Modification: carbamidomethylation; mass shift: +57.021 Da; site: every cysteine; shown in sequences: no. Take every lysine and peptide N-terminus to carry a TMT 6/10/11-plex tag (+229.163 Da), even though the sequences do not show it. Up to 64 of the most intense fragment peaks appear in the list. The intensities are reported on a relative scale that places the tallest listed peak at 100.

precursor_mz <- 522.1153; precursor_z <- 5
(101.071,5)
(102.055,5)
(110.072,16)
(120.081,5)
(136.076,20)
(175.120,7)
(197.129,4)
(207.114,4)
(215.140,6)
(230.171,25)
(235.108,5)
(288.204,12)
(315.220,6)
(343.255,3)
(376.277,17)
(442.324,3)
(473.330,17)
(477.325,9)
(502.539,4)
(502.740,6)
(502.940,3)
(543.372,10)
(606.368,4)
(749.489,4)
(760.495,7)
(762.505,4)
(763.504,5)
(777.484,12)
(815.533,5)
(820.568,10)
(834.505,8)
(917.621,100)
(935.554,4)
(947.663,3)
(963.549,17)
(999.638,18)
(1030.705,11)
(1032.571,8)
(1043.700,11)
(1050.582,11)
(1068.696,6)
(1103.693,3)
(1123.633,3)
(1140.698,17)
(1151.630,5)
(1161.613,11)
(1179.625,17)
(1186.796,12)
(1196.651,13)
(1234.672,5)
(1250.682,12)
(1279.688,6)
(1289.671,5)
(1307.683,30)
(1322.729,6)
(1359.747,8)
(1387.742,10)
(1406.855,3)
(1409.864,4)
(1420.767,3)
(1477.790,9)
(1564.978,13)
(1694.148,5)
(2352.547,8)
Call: LVTPHGESEQIGVIPSKK
Match probability: 99%
Also possible: nothing close
Elemental formula: C109[13C]12H203N26[15N]3O33
Calculated mass: 2605.5412 Da
Mass error: -0.4 ppm
Bonds covered: 15 of 17
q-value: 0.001
From protein: Disks large homolog 3 (DLG3, Q92796)
Residues: 548-565
Species: Homo sapiens
Precursor neutral mass: 2605.540 Da
Residues whose order the peaks leave open: P4-H5, S16-K17
Peaks accounted for: 101.071 -> immonium Q, 102.055 -> immonium E, 110.072 -> immonium H, 230.171 -> cleaved tag, 343.255 -> b1, 376.277 -> y1, 442.324 -> b2, 543.372 -> b3, 749.489 -> a5, 777.484 -> b5, 820.568 -> y3, 834.505 -> b6, 917.621 -> y4, 935.554 -> a7, 963.549 -> b7, 1030.705 -> y5, 1032.571 -> b8-H2O, 1050.582 -> b8, 1151.630 -> a9, 1161.613 -> b9-H2O, 1179.625 -> b9, 1186.796 -> y7, 1279.688 -> a10, 1289.671 -> b10-H2O, 1307.683 -> b10, 1420.767 -> b11, 1477.790 -> b12

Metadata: Sample species: Homo sapiens. The sample: strain: iPSC line with NKX2-1 GFP and SFTPC tdTomato reporters; material: iPSC-derived alveolar epithelial type 2 cells; genotype: doxycycline-inducible KRAS G12D in AAVS1; extract: whole proteome; tmt mix: doxycycline vs vehicle. Proteins were proteolysed with trypsin. The instrument used was Q Exactive HF-X. These are deconvoluted peaks, so an ion of higher charge, the precursor included, can appear at its 1+ m/z.